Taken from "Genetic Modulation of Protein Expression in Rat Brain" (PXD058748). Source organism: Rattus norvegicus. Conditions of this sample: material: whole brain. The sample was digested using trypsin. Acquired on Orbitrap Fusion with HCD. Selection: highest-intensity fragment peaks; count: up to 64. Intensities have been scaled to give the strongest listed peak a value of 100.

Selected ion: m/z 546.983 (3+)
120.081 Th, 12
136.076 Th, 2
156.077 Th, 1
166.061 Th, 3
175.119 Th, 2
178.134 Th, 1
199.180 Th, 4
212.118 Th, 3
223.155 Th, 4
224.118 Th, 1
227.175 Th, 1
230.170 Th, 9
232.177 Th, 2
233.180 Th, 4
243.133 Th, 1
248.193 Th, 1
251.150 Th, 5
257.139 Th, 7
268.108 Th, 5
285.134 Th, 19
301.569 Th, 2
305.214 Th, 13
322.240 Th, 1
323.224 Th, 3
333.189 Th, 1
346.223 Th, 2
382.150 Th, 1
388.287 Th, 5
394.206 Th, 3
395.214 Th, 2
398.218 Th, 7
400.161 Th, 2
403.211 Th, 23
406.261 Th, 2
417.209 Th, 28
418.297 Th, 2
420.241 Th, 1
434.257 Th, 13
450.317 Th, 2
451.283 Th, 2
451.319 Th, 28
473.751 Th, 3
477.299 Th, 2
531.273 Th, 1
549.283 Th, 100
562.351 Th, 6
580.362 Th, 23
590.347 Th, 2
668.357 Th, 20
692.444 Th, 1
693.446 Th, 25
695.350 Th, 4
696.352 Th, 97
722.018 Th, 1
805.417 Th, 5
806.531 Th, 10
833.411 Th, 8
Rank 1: [TMTpro]-EDFHLLEK[TMTpro], probability 0.99
Chemical formula: C63[13C]14H121N13[15N]4O21
Monoisotopic mass: 1637.9274 Da
Share of listed intensity explained: 82%
Bond coverage: 7 of 7
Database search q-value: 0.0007
Observed mass: 1637.927 Da
Order not shown by the fragments: none
Peak assignments: 120.08 (immonium F), 199.18 (int LL-CO), 223.16 (int HL-CO), 227.18 (int LL), 243.13 (int LE), 251.15 (int HL), 257.14 (int FH-CO), 285.13 (int FH), 305.21 (cleaved tag), 398.22 (int FHL), 400.16 (int DFH), 406.26 (a(1)), 417.21 (b(4)++), 434.26 (b(1)), 451.32 (y(1)), 473.75 (b(5)++), 531.27 (b(2)-H2O), 549.28 (b(2)), 562.35 (y(2)-H2O), 580.36 (y(2)), 668.36 (a(3)), 693.45 (y(3)), 696.35 (b(3)), 805.42 (a(4)), 806.53 (y(4)), 833.41 (b(4))